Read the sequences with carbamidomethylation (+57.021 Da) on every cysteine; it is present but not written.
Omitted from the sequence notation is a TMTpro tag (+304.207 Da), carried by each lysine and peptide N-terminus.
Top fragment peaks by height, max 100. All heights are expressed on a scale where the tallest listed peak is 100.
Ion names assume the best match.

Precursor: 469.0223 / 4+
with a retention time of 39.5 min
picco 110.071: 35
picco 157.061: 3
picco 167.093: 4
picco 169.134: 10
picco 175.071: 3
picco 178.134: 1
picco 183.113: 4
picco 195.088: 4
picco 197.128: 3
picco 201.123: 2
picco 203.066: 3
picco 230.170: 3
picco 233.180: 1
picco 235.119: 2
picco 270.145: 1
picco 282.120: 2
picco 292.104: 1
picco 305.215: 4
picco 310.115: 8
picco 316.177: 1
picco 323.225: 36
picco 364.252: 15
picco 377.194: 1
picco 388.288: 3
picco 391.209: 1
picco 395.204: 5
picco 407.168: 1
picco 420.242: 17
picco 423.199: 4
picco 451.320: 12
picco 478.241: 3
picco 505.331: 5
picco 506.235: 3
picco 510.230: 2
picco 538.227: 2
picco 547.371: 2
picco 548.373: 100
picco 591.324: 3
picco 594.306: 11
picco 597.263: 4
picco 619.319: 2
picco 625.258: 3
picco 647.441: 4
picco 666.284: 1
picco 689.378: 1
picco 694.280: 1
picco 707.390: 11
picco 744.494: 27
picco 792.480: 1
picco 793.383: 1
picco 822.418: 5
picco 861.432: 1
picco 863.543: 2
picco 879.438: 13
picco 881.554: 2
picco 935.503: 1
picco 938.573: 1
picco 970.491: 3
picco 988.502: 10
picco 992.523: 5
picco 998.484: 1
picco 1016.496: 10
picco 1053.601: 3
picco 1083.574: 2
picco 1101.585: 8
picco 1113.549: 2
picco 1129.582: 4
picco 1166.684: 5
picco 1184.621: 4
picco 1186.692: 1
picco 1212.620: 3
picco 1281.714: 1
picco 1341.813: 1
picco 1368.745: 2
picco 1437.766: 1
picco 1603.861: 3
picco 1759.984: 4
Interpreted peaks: y1 +K = 451.320, y2 +P = 548.373, y3 +V = 647.441, y4 +P = 744.494, y5 +H = 881.554, y6 +G = 938.573, y7 +D = 1053.601, y8 +L = 1166.684, y9 +D = 1281.714, y10 +S = 1368.745, b2 +IS = 505.331, b4 +SD = 707.390, b6 +LD = 935.503, b7 +G = 992.523, b8 +H = 1129.582, y11-H2O = 1437.766, b4-H2O = 689.378, a8 = 1101.585, internal SS-H2O = 157.061, internal GH-CO = 167.093, internal PV-CO = 169.134, internal SS = 175.071, internal GH = 195.088, internal PV = 197.128, internal SD = 203.066, internal HP = 235.119, internal DGH = 310.115, internal GHPV = 391.209, internal DGHP = 407.168, internal LDGH = 423.199, H immonium = 110.071, cleaved tag = 305.215
Best match: ISSDLDGHPVPK
Reliability: 0.99
PTMs: only the fixed ones; Molecular formula: C71[13C]14H139N17[15N]4O25; Calculated monoisotopic mass: 1872.0602 Da; Mass error: -0.1 ppm; Share of listed intensity explained: 59%; Bond coverage: 10 of 11; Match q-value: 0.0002; From protein: Transketolase (Tkt, P50137); Taxon: Rattus norvegicus; Precursor neutral mass: 1872.060 Da

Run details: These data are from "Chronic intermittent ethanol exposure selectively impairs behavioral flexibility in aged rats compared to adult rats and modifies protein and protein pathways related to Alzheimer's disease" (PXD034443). Sample source (organism): Rattus norvegicus. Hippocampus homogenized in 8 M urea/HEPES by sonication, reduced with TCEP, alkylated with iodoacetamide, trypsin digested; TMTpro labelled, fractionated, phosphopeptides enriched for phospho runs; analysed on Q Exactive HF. Recorded for this sample: material: hippocampus; time: young adult (8 weeks old at start); tmt mix: ethanol gavage and water gavage rats; fraction: 2. Digestion enzyme: trypsin. Acquired on Q Exactive HF.